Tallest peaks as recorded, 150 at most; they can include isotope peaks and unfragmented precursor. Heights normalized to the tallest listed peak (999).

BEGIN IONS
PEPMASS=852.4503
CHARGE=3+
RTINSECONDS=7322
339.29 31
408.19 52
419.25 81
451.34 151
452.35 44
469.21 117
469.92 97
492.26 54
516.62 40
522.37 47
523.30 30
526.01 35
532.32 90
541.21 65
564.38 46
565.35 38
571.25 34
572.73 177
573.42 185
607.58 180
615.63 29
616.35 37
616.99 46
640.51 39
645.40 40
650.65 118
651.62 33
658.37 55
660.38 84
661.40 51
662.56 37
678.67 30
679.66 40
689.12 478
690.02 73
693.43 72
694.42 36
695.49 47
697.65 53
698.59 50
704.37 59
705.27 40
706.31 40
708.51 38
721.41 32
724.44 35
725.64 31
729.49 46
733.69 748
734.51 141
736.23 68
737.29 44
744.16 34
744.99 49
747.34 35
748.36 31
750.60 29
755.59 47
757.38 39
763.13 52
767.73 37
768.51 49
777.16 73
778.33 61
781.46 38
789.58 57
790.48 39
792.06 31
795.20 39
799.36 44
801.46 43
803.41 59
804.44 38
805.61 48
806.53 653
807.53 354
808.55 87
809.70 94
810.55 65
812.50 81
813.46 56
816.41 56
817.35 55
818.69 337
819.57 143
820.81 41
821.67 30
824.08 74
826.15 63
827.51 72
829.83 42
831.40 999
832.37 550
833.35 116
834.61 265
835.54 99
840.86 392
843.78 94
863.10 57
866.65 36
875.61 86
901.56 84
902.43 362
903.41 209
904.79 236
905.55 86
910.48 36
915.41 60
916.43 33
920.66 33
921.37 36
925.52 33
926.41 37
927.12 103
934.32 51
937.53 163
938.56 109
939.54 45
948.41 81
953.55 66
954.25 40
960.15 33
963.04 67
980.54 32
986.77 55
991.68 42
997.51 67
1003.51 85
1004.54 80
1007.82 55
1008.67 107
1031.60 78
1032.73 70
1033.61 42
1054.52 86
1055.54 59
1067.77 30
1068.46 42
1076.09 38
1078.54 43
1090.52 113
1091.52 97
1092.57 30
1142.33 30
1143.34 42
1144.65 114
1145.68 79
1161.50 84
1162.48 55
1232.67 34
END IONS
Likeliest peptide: (+304.21)-LFQIPQISYASTAPELSDDR (99%)
Chemical formula: C108[13C]7H180N26[15N]2O37 | Mass error: +2.0 ppm | Bonds covered: 10 of 19 | Source protein: Metabotropic glutamate receptor 7 (Grm7, P35400) | Position in protein: 171-190 | Taxon: Rattus norvegicus
Assignments: [(492.26, "y4"), (693.43, "b3"), (694.42, "b3+i"), (733.69, "b10²⁺"), (806.53, "b4"), (807.53, "b4+i"), (818.69, "b12-H2O²⁺"), (831.40, "y7"), (832.37, "y7+i"), (875.61, "y16²⁺ or a5"), (902.43, "y8"), (903.41, "y8+i"), (1003.51, "y9"), (1031.60, "b6"), (1090.52, "y10"), (1091.52, "y10+i"), (1144.65, "b7"), (1145.68, "b7+i"), (1161.50, "y11"), (1162.48, "y11+i")]

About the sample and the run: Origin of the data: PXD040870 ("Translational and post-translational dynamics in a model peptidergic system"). The sample was obtained from Rattus norvegicus. The sample: strain: Sprague Dawley; material: supraoptic nucleus (neuronal cell bodies); group: treatments mixed within TMT plex: control and 48 h water deprivation; fraction: 12. The enzyme used for digestion was trypsin. The mass spectrometer used was Orbitrap Fusion Lumos, with CID as the fragmentation method. Low-resolution MS/MS; allow 0.5 m/z on fragment masses.